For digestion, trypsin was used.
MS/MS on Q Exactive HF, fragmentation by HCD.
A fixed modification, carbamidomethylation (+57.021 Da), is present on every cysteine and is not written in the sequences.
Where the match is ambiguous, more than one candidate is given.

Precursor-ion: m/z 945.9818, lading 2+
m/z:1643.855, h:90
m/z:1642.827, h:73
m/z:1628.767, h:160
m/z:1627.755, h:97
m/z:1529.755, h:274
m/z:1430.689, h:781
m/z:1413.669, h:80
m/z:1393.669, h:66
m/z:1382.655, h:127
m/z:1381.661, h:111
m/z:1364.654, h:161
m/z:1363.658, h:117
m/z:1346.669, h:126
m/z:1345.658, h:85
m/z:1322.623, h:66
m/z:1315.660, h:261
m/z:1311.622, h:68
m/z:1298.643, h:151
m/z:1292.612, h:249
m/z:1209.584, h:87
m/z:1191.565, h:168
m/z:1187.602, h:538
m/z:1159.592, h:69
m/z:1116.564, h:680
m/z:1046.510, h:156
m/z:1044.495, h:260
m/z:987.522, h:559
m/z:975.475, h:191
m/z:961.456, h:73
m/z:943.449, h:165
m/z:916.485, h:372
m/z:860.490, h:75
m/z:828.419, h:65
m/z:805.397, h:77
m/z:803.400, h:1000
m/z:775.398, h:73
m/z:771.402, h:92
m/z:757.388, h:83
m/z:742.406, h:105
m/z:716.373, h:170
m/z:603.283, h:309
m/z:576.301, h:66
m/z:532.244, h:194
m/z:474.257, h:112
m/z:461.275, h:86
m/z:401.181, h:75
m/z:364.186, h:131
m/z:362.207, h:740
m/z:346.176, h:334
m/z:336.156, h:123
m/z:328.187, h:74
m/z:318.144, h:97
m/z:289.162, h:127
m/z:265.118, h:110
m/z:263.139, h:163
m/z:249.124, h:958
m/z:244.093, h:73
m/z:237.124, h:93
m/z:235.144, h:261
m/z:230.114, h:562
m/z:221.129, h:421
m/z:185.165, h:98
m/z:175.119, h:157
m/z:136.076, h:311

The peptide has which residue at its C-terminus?
R, that is, arginine.

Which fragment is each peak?
175.119: y1 | 221.129: a2 | 244.093: internal DQ | 249.124: b2 | 289.162: y2 | 328.187: internal LVD | 362.207: b3 | 401.181: y3-17 | 461.275: b4 | 532.244: y4 | 576.301: b5 | 603.283: y5 | 716.373: y6 | 757.388: b7-18 | 775.398: b7 | 803.400: y7 | 916.485: y8 | 975.475: b9 | 987.522: y9 | 1116.564: y10 | 1187.602: y11 | 1298.643: y12-17 | 1315.660: y12 | 1413.669: y13-17 | 1430.689: y13 | 1529.755: y14 | 1642.827: y15

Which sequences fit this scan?
1. TFLVDQAEAISLANENR (99%)

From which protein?
Sll1390 protein (sll1390, P74145), residues 61 to 77.

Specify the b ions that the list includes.
b2, b3, b4, b5, b7 and b9.